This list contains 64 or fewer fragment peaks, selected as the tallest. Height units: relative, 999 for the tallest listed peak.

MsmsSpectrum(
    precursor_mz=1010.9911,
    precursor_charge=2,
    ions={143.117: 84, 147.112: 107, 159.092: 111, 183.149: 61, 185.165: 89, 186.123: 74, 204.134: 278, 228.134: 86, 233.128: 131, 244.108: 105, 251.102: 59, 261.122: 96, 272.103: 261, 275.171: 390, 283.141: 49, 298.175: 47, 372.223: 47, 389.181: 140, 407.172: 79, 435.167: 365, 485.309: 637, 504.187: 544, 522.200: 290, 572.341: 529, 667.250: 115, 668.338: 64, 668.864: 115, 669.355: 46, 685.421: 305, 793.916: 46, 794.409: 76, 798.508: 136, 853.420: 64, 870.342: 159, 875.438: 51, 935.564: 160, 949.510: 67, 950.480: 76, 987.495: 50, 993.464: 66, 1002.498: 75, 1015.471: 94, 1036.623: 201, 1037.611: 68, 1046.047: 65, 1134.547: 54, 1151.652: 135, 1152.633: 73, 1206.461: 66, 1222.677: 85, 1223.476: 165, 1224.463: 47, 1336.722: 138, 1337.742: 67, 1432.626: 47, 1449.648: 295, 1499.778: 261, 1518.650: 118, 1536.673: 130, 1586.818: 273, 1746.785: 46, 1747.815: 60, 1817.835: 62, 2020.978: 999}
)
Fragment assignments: y1 +K = 147.112; y2 +G = 204.134; y3 +A = 275.171; y5 +PI = 485.309; y6 +S = 572.341; y7 +I = 685.421; y8 +I = 798.508; y9 +H = 935.564; y10 +T = 1036.623; y11 +D = 1151.652; y12 +A = 1222.677; y13 +N = 1336.722; y13++ = 668.864; y14 +Y = 1499.778; y15 +S = 1586.818; y15++ = 793.916; y16++ +Y = 875.438; b2 +(+27.99)-GW = 272.103; b3 +Y = 435.167; b4 +S = 522.200; b7 +YNA = 870.342; b10 +DTH = 1223.476; b12 +II = 1449.648; b13 +S = 1536.673; b15 +PI = 1746.785; b16 +A = 1817.835; y2-H2O = 186.123; b4-H2O = 504.187; b5-H2O = 667.250; b10-NH3 = 1206.461; b12-NH3 = 1432.626; b13-H2O = 1518.650; a2 = 244.108; a3 = 407.172; prec = 2020.978; int YS = 251.102; int ISP = 298.175; imm. W = 159.092
Assignment: (+27.99)-GWYSYNADTHIISPIAGK, probability 0.85
Chemical formula: C93H133N23O28
Calculated mass: 2019.9690 Da
Precursor error: -0.7 ppm
Explained intensity: 81%
Cleavages seen: 15 of 17
Source protein: Hypothetical lipoprotein (Fjoh_0248, A5FND4)
Location: 139-156
Measured neutral mass: 2019.968 Da
Order not fixed by the main ion series: G1-W2, P14-I15

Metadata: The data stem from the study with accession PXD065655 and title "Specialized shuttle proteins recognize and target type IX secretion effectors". The sample analysed here came from Flavobacterium johnsoniae. Sample details: strain: CJ1827 (streptomycin-resistant derivative of ATCC 17061); material: cell lysate; medium: Casitone Yeast Extract (CYE); extract: anti-GFP co-immunoprecipitation after DSSO cross-linking. Protease for the digest: trypsin. Acquisition instrument: Q Exactive Plus. Fragment m/z values are singly charged equivalents where a charge could be assigned, and as recorded otherwise.